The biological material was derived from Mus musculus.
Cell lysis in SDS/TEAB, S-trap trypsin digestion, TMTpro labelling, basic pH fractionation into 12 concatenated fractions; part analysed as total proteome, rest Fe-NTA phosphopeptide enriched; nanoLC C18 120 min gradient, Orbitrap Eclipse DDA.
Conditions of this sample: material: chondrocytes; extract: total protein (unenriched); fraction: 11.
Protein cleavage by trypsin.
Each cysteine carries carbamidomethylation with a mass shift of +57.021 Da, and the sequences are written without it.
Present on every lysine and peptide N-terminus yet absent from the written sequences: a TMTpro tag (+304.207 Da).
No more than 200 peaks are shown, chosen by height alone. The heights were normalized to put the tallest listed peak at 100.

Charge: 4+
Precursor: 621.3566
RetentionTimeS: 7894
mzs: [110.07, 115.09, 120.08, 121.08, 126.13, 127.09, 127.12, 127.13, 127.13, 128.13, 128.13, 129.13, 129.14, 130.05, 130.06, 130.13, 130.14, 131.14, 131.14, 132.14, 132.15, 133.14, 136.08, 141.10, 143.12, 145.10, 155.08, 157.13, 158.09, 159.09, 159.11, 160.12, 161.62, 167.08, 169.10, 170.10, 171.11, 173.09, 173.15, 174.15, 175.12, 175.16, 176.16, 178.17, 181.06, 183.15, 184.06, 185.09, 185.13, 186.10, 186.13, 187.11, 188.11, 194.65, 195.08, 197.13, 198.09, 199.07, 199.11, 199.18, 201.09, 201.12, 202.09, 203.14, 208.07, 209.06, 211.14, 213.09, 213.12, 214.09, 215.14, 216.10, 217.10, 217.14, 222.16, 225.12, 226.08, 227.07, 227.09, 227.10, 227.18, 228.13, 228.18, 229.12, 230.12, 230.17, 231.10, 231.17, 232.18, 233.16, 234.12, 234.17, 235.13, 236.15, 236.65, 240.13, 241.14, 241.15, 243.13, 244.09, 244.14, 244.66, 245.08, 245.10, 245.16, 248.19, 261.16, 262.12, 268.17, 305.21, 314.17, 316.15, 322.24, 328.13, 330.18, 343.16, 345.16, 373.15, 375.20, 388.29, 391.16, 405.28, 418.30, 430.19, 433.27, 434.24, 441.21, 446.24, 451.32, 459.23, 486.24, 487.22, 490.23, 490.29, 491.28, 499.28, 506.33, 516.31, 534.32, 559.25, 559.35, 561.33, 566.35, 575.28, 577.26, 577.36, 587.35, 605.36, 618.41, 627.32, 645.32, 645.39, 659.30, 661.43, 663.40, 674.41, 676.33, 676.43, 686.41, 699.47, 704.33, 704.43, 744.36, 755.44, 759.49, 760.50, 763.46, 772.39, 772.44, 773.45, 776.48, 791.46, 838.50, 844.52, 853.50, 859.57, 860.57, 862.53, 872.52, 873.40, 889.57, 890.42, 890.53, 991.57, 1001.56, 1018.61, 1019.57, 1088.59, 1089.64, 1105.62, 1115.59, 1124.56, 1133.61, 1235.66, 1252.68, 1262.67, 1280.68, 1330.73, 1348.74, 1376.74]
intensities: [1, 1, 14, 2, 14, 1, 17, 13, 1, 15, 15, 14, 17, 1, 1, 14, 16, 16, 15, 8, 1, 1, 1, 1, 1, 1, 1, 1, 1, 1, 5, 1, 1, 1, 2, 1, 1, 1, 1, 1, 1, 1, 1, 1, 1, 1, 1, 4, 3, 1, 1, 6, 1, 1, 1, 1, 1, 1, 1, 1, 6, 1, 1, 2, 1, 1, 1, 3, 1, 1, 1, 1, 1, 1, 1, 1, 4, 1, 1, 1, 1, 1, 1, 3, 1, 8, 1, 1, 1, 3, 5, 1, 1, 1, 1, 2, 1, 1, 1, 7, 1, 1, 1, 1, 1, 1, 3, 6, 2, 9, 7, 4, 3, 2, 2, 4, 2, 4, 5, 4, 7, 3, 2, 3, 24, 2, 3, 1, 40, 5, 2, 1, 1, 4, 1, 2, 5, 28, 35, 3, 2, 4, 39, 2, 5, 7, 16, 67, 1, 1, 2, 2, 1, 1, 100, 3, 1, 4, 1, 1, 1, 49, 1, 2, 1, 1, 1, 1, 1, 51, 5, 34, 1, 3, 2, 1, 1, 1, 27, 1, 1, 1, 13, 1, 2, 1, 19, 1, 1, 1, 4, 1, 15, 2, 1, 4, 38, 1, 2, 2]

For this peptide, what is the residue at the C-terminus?
Residue: lysine (K).

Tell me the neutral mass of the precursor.
First m/z − 1.00728, then × 4: 2481.397 Da.

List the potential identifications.
* QTAVSVENFIAELLPDK (prob. 99%)

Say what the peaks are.
| m/z | ion |
|---|---|
| 663.40 | y(3)+ |
| 605.36 | b(3)+ |
| 773.45 | b(5)-H2O+ |
| 704.43 | b(4)+ |
| 451.32 | y(1)+ |
| 566.35 | y(2)+ |
| 1280.68 | b(9)+ |
| 534.32 | b(2)+ |
| 791.46 | b(5)+ |
| 516.31 | b(2)-H2O+ |
| 872.52 | b(6)-H2O+ |
| 433.27 | b(1)+ |
| 1019.57 | b(7)+ |
| 127.12 | tag reporter |
| 129.14 | tag reporter |
| 130.14 | tag reporter |
| 587.35 | b(3)-H2O+ |
| 131.14 | tag reporter |
| 131.14 | tag reporter |
| 128.13 | tag reporter |
| 1133.61 | b(8)+ |
| 128.13 | tag reporter |
| 129.13 | tag reporter |
| 120.08 | imm(F) |
| 126.13 | tag reporter |
| 130.13 | tag reporter |
| 890.53 | b(6)+ |
| 127.13 | tag reporter |
| 305.21 | tag ion |
| 132.14 | tag reporter |
| 577.36 | a(3)+ |
| 244.09 | int. EN |
| 314.17 | int. IAE |
| 391.16 | int. ENF |
| 201.09 | int. AE |
| 262.12 | int. NF |
| 187.11 | int. VS |
| 776.48 | y(4)+ |
| 234.12 | int. NF-CO |
| 506.33 | a(2)+ |
| 159.11 | int. VS-CO |
| 375.20 | int. NFI |
| 316.15 | int. SVE |
| 185.09 | int. PD-CO |
| 226.08 | int. EN-H2O |
| 676.43 | a(4)+ |
| 1262.67 | b(9)-H2O+ |
| 343.16 | int. VEN |
| 373.15 | int. ENF-H2O |
| 1115.59 | b(8)-H2O+ |
| 430.19 | int. SVEN |
| 261.16 | int. FI |
| 185.13 | int. IA |
| 229.12 | int. VE |
| 213.09 | int. PD |
| 405.28 | a(1)+ |
| 233.16 | int. FI-CO |
| 1001.56 | b(7)-H2O+ |
| 169.10 | int. VS-H2O |
| 645.39 | y(3)-H2O+ |
| 1376.74 | b(10)-NH3+ |
| 121.08 | imm(F) isotope |
| 157.13 | int. IA-CO |
| 215.14 | int. EL-CO |
| 862.53 | a(6)+ |
| 243.13 | int. EL |
| 446.24 | int. NFIA |
| 490.23 | int. VENF |
| 173.09 | int. TA |
| 763.46 | a(5)+ |
| 201.12 | int. VE-CO |
| 227.18 | int. LL |
| 686.41 | b(4)-H2O+ |
| 216.10 | int. EN-CO |
| 235.13 | int. NF-CO isotope |
| 1105.62 | a(8)+ |
| 1252.68 | a(9)+ |
| 1089.64 | y(7)+ |
| 188.11 | int. VS isotope |
| 155.08 | int. TA-H2O |
| 199.18 | int. LL-CO |
| 183.15 | int. LP-CO |
| 234.17 | int. FI-CO isotope |
| 227.09 | int. EN-H2O isotope |
| 202.09 | int. AE isotope |
| 132.15 | tag reporter |
| 171.11 | int. AV |
| 889.57 | y(5)+ |
| 230.12 | int. VE isotope |
| 145.10 | int. TA-CO |
| 143.12 | int. AV-CO |
| 160.12 | int. VS-CO isotope |
| 211.14 | int. LP |
| 991.57 | a(7)+ |
| 133.14 | tag reporter |
| 186.13 | int. IA isotope |
| 225.12 | int. EL-H2O |
| 186.10 | int. PD-CO isotope |
| 127.13 | tag reporter |
| 1018.61 | y(6)+ |
| 214.09 | int. PD isotope |
| 228.18 | int. LL isotope |
| 244.14 | int. EL isotope |
| 170.10 | int. VS-H2O isotope |

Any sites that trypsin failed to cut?
Zero missed sites.

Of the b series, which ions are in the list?
b1, b2, b3, b4, b5, b6, b7, b8 and b9.